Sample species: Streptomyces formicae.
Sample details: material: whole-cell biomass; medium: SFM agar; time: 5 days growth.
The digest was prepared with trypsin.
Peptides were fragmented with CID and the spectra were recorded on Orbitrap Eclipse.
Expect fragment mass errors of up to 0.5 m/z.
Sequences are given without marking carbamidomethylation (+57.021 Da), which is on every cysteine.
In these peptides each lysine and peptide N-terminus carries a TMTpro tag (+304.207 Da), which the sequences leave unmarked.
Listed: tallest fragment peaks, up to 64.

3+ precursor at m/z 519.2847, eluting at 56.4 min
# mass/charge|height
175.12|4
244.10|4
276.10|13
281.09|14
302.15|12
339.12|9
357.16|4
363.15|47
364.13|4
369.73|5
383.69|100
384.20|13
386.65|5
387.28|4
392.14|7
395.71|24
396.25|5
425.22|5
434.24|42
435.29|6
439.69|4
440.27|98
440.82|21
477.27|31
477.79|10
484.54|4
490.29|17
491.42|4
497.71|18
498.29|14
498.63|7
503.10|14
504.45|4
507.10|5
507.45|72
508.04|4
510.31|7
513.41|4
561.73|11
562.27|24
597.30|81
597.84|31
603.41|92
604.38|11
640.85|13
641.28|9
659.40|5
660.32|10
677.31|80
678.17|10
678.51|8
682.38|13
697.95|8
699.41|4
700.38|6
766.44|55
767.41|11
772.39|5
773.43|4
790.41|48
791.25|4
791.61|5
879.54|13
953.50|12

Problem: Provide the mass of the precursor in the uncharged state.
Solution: That works out to 1554.832 Da: (m/z − 1.00728) × 3.

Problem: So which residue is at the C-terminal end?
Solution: Arginine, written R.

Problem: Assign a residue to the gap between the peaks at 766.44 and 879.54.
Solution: The gap comes to 113.10. The residue that fits is leucine or isoleucine (L/I), residue mass 113.08.

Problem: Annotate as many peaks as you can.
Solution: 175.12 y1 +R; 276.10 y2 +T; 363.15 y3 +S; 434.24 y4 +A; 562.27 y5 +Q; 677.31 y6 +D; 339.12 y6 2+; 790.41 y7 +L; 395.71 y7 2+; 953.50 y8 +Y; 477.27 y8 2+; 490.29 b2 +GQ; 603.41 b3 +I; 302.15 b3 2+; 766.44 b4 +Y; 383.69 b4 2+; 879.54 b5 +L; 440.27 b5 2+; 497.71 b6 2+ +D; 561.73 b7 2+ +Q; 597.30 b8 2+ +A; 640.85 b9 2+ +S; 660.32 y6-NH3; 772.39 y7-H2O; 386.65 y7-H2O 2+; 682.38 b10-H2O 2+; 364.13 y3 M+1; 435.29 y4 M+1; 491.42 b2 M+1; 604.38 b3 M+1; 678.17 y6 M+1; 767.41 b4 M+1; 791.25 y7 M+1

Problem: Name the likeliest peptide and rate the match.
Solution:
- GQIYLDQASTR 99%

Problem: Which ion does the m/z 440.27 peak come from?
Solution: The signal at m/z 440.27 corresponds to b5 2+, namely the first 5 residues (GQIYL), charge 2+.

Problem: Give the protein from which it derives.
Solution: DUF5667 domain-containing protein (KY5_4535c, A0A291QDM1), residues 171 to 181.

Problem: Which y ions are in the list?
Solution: y1, y2, y3, y4, y5, y6, y7 and y8.